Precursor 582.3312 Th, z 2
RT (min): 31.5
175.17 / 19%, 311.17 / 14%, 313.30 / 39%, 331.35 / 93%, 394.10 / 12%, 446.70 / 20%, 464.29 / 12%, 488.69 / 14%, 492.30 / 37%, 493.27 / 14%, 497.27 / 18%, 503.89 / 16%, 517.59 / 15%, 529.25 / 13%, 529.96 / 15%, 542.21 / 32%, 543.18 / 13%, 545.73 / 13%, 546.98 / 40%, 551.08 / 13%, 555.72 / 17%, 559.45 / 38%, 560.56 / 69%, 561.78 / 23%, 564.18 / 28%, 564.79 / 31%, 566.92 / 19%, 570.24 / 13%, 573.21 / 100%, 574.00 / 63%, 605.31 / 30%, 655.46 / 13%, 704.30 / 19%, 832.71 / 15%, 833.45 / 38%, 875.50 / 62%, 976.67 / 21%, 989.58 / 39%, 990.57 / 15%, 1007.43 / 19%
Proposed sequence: [+57.0215]-ITGYIVERR
ID confidence: 0.90
Formula: C51H86N16O15 | Precursor error: +1.7 ppm | Share of listed intensity explained: 55% | Bond coverage: 7 of 8 | Species: Mus musculus | Observed mass: 1162.648 Da
Labelled peaks:
| m/z | ion |
|---|---|
| 573.21 | prec-H2O^2 |
| 331.35 | y2 |
| 875.50 | y7-NH3 |
| 313.30 | y2-H2O |
| 989.58 | b8 |
| 559.45 | y4 |
| 833.45 | b7 |
| 492.30 | b4 |
| 605.31 | b5 |
| 446.70 | y7^2 |
| 704.30 | b6 |
| 175.17 | y1 |
| 497.27 | y8^2 |
| 990.57 | b8 M+1 |
| 311.17 | b3-H2O |
| 493.27 | b4 M+1 |
| 655.46 | y5-NH3 |
| 464.29 | a4 |

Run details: The sample was sourced from Mus musculus. Conditions of this sample: material: heart ventricle lysate; treatment: anti-RyR2 antibody. Proteins were digested with trypsin. Fragment spectra were generated by CID and measured on LTQ Orbitrap Discovery. Expect fragment mass errors of up to 0.5 m/z.